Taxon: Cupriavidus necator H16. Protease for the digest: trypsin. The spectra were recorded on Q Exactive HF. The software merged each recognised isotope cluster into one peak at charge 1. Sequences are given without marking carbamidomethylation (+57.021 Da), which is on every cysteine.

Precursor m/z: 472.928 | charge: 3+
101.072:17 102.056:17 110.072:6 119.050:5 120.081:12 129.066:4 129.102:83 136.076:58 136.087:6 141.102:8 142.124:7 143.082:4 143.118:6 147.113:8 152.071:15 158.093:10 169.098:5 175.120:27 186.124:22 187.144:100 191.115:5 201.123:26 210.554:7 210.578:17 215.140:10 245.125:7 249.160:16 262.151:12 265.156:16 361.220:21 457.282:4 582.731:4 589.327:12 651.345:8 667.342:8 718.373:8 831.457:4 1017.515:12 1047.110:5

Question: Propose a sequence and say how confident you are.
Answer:
1) TIGKGEIEDIVSR: almost certain, 99%

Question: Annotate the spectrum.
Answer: 175.120 (y1 +R) | 262.151 (y2 +S) | 361.220 (y3 +V) | 589.327 (y5 +DI) | 718.373 (y6 +E) | 831.457 (y7 +I) | 1017.515 (y9 +GE) | 215.140 (b2 +TI) | 457.282 (b5 +GKG) | 158.093 (y1-NH3) | 245.125 (y2-NH3) | 187.144 (a2) | 102.056 (Imm-E)